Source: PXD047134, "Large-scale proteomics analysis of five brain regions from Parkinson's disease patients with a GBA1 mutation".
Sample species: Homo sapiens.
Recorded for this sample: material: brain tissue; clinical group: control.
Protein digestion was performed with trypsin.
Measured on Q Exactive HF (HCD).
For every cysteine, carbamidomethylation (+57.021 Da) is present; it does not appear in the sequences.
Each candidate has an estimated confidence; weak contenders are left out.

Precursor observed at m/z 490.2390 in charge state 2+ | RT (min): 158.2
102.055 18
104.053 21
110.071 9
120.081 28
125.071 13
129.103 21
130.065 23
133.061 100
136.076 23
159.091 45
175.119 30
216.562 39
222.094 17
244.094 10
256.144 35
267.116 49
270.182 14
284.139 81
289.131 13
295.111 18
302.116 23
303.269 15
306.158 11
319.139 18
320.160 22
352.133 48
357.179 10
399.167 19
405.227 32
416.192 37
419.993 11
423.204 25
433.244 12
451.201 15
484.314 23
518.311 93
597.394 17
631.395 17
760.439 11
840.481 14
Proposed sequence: MYGVLPWN
Confidence: 99%
Could also be: none close
Calculated monoisotopic mass: 978.4633 Da
Mass error: +0.1 ppm
Bonds covered: 6 of 7
From protein: Myelin proteolipid protein (PLP1, P60201)
Organism: Homo sapiens
Cleavage: one end was not made by the enzyme
Residues whose order the peaks leave open: M1-Y2
Peaks accounted for:
  133.061 y1
  319.139 y2
  416.192 y3
  295.111 b2
  352.133 b3
  451.201 b4
  302.116 y2-NH3
  399.167 y3-NH3
  267.116 a2
  423.204 a4
  270.182 int GVL
  320.160 int YGV
  433.244 int YGVL
  104.053 immonium M
  136.076 immonium Y
  159.091 immonium W